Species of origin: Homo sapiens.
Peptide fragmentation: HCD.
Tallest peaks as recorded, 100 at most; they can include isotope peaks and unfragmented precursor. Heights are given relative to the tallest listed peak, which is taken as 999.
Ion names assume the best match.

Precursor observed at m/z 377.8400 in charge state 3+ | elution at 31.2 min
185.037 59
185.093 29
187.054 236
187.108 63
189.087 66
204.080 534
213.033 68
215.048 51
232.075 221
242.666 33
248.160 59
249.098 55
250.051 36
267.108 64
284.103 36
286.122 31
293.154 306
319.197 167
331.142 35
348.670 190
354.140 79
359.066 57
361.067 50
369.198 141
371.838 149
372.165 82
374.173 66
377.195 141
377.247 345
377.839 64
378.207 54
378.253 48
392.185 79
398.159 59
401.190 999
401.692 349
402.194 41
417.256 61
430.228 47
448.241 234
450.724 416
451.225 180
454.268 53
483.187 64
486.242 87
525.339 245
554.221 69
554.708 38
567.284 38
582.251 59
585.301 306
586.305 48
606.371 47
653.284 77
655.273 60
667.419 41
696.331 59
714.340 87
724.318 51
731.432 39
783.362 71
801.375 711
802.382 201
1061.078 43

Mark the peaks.
y2+ +TK at 248.160 | y3+ +A at 319.197 | y4+ +E at 448.241 | y5+ +H at 585.301 | y5++ at 293.154 | y6+ +E at 714.340 | y7+ +S at 801.375 | y7++ at 401.190 | y8++ +V at 450.724 | y9++ +A at 486.242 | b2+ +C[Carbamidomethyl]A at 232.075 | b3+ +V at 331.142 | y4-H2O+ at 430.228 | y5-H2O+ at 567.284 | y6-H2O+ at 696.331 | y6-H2O++ at 348.670 | y7-H2O+ at 783.362 | y7-H2O++ at 392.185 | b7-H2O++ at 398.159 | a2+ at 204.080 | parent-H2O+++ at 371.838 | parent-NH3+++ at 372.165 | parent+++ at 377.839 | internal VS at 187.108 | internal EH-H2O at 249.098 | internal EH at 267.108 | internal SEH at 354.140 | internal SEHE at 483.187 | y7++ isotope at 401.692 | y7++ 2nd isotope at 402.194 | y8++ isotope at 451.225 | y5+ isotope at 586.305 | y7+ isotope at 802.382

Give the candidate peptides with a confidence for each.
1) C[Carbamidomethyl]AVSEHEATK, very high, 99%

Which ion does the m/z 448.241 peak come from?
You are looking at y4+ at m/z 448.241, which corresponds to the last 4 residues (EATK), charge 1+.